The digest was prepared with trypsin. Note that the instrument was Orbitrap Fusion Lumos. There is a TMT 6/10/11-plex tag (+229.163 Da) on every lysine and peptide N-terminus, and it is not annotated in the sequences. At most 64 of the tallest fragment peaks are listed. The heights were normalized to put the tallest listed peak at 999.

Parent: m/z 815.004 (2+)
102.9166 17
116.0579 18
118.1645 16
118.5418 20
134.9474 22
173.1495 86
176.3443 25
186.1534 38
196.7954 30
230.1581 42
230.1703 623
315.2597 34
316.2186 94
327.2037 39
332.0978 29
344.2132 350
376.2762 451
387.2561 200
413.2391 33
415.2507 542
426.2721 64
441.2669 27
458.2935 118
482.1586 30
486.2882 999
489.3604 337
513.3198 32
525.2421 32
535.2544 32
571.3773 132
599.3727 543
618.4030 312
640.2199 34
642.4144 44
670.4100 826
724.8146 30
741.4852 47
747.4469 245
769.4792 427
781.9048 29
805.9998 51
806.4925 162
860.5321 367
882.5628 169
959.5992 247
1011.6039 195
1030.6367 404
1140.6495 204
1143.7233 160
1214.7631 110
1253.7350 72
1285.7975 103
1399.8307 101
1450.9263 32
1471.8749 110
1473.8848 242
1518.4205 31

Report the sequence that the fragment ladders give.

The precursor at m/z 815.004, charge 2+, has a neutral mass of 1627.993 Da.

From the C-terminus, the y series, with water plus one proton (19.018) as its origin:
y1 376.2762: +357.2584 = K(+229.16)
y2 489.3604: +113.0842 = L/I
y3 618.4030: +129.0426 = E
y4 747.4469: +129.0439 = E
y5 860.5321: +113.0852 = L/I
y6 959.5992: +99.0671 = V
y7 1030.6367: +71.0375 = A
y8 1143.7233: +113.0866 = L/I
y9 1214.7631: +71.0398 = A
y10 1285.7975: +71.0344 = A
Subtracting the last y ion from MH+: 343.20 = N with the terminal +229.16

The b ions, taken from the N-terminus, build up from a proton (1.007):
b1 344.2132: +343.2059 = N with the terminal +229.16
b2 415.2507: +71.0375 = A
b3 486.2882: +71.0375 = A
b4 599.3727: +113.0845 = L/I
b5 670.4100: +71.0373 = A
b6 769.4792: +99.0692 = V
b7 882.5628: +113.0836 = L/I
b8 1011.6039: +129.0411 = E
b9 1140.6495: +129.0456 = E
b10 1253.7350: +113.0855 = L/I
Last b ion to MH+ minus water: 357.26 = K(+229.16)

Result: NAAIAVLEELK, 1627.991 Da (calculated). The masses do not tell L from I, so that choice is not read from the ladders.

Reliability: 99%
Fragment assignments: tag ion = 230.17; a1 = 316.22; AAIA internal = 327.20; b1 = 344.21; y1 = 376.28; a2 = 387.26; AVLE internal = 413.24; b2 = 415.25; a3 = 458.29; b3 = 486.29; y2 = 489.36; a4 = 571.38; b4 = 599.37; y3 = 618.40; a5 = 642.41; b5 = 670.41; a6 = 741.49; y4 = 747.45; b6 = 769.48; prec-H2O²⁺ = 806.00; prec-NH3²⁺ = 806.49; y5 = 860.53; b7 = 882.56; y6 = 959.60; b8 = 1011.60; y7 = 1030.64; b9 = 1140.65; y8 = 1143.72; y9 = 1214.76; b10 = 1253.74; y10 = 1285.80